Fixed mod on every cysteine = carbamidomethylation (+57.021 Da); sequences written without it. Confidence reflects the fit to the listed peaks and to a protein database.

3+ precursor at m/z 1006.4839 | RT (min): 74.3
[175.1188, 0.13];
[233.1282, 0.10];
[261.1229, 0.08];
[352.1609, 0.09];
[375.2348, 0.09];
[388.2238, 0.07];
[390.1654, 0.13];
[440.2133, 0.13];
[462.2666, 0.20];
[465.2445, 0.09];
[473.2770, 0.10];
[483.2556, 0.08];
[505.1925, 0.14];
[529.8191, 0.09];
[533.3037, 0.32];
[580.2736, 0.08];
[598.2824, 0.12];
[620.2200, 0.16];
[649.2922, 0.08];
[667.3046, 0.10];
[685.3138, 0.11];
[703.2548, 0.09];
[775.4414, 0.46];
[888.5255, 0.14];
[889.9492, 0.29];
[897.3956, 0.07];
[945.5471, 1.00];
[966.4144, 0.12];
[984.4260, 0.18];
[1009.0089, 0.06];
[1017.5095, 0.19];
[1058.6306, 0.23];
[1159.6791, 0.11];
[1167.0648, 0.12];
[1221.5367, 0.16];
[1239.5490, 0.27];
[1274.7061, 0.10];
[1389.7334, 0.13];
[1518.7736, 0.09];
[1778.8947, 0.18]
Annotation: 175.1188 [y1], 375.2348 [y3], 462.2666 [y4], 533.3037 [y5], 775.4414 [y6], 388.2238 [y6^2+], 888.5255 [y7], 945.5471 [y8], 473.2770 [y8^2+], 1058.6306 [y9], 529.8191 [y9^2+], 1159.6791 [y10], 1274.7061 [y11], 1389.7334 [y12], 1518.7736 [y13], 1778.8947 [y15], 889.9492 [y15^2+], 1017.5095 [y18^2+], 1167.0648 [y21^2+], 483.2556 [b6], 598.2824 [b7], 685.3138 [b8], 897.3956 [b10], 984.4260 [b11], 1239.5490 [b14], 352.1609 [b5-H2O], 465.2445 [b6-H2O], 580.2736 [b7-H2O], 667.3046 [b8-H2O], 966.4144 [b11-H2O], 1221.5367 [b14-H2O], 233.1282 [internal PY-CO], 261.1229 [internal PY], 390.1654 [internal PYE], 440.2133 [internal PGGLD], 505.1925 [internal PYED], 620.2200 [internal PYEDD]
Leading candidate: TGPGGLDSPDSPGTPYEDDTIGIK(gg)ASTVR, 99%
Monoisotopic mass: 3016.4262 Da
Mass error: +1.2 ppm
Explained intensity: 97%
Cleavages seen: 18 of 28
Protein: General substrate transporter (A0A0F7SSK3)
Location: 22-50
Observed mass: 3016.430 Da

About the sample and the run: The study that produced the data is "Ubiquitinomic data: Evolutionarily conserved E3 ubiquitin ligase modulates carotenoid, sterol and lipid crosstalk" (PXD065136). Species: Phaffia rhodozyma. Proteins were extracted from 12 h cultures in urea buffer, alkylated with iodoacetamide, digested with trypsin and desalted on C18. K-ε-GG peptides were enriched by antibody. Analysis used nanoLC C18 on a Q Exactive HF-X in positive mode, DDA top20 with HCD. Digested with trypsin. Note that the data were acquired on Q Exactive HF-X with HCD fragmentation.